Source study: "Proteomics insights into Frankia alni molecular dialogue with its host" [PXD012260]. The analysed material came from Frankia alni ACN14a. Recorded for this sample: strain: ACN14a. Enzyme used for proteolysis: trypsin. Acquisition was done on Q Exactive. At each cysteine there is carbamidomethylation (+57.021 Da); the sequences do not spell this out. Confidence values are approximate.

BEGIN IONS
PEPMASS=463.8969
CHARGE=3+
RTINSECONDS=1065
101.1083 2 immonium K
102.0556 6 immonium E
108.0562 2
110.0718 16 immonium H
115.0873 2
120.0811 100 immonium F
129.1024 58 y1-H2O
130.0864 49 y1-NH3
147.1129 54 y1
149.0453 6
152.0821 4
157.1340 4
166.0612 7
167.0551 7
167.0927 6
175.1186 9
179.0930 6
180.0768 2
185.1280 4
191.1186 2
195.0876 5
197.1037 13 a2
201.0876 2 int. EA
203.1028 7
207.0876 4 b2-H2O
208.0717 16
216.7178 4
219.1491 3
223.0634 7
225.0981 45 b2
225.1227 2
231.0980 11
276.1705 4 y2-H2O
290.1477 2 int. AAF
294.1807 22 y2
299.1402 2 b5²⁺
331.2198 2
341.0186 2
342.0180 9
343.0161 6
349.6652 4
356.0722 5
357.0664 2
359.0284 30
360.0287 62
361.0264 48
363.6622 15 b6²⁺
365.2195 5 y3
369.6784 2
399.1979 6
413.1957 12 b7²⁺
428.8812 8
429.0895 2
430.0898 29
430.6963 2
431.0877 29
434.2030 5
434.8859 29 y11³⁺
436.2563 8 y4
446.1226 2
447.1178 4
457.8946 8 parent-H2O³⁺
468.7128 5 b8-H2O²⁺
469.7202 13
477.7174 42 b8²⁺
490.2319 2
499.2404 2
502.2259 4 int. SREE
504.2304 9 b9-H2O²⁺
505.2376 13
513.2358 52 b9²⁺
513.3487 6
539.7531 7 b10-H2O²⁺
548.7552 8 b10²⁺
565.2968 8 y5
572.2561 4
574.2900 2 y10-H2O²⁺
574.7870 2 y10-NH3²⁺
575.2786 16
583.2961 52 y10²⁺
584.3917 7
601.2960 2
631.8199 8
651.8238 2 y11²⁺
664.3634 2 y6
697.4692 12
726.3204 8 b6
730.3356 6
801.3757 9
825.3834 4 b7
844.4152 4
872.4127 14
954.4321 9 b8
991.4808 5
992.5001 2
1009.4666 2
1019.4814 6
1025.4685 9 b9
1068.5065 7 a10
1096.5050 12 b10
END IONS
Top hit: SHSREEVEAAFK
Conf.: 0.99
PTMs: none
Molecular formula: C59H92N18O21
Monoisotopic mass: 1388.6684 Da
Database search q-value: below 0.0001
Source protein: SnoaL-like domain-containing protein (FRAAL3378, Q0RKD6)
Taxon: Frankia alni
Neutral mass: 1388.669 Da
Order not shown by the fragments: S3-E5